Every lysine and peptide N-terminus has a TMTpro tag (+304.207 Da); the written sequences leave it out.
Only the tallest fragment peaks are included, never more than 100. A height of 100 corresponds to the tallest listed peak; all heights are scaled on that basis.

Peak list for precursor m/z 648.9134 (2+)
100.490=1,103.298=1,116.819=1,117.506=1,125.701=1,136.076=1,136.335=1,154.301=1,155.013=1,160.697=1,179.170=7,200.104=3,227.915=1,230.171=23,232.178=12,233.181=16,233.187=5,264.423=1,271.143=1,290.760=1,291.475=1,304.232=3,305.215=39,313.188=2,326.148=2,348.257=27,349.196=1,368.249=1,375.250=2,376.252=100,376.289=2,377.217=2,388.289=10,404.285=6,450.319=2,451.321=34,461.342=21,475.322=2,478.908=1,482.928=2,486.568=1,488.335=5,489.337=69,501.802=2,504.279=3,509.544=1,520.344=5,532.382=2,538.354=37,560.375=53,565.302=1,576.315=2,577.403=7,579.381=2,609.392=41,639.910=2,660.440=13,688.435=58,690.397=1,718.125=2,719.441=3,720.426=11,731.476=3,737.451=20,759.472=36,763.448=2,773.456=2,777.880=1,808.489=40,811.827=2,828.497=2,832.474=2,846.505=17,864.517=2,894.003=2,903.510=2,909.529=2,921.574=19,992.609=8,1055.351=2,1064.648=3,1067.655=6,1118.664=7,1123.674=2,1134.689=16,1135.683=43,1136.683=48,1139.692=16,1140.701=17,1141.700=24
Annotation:
y1 +K 451.321
y2 +S 538.354
y3 +A 609.392
y4 +Q 737.451
y5 +A 808.489
y6 +I 921.574
b1 +A 376.252
b2 +I 489.337
b3 +A 560.375
b4 +Q 688.435
b5 +A 759.472
b6 +S 846.505
y2-H2O 520.344
y4-H2O 719.441
y4-NH3 720.426
b6-H2O 828.497
a1 348.257
a2 461.342
a3 532.382
a4 660.440
a5 731.476
precursor-H2O^2 639.910
int AQ 200.104
int AQA 271.143
int IAQ 313.188
tag ion 305.215
Proposed sequence: AIAQASK
How sure: 99%
Other contenders: none
Calculated monoisotopic mass: 1295.8058 Da | Mass error: +4.9 ppm | Share of listed intensity explained: 65% | Species: Mus musculus | Measured neutral mass: 1295.812 Da

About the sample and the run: Derived from Mus musculus. Recorded for this sample: run type: fraction series; material: liver; fraction: 48. Proteins were proteolysed with trypsin. Instrument: Orbitrap Exploris 480; fragmentation: HCD.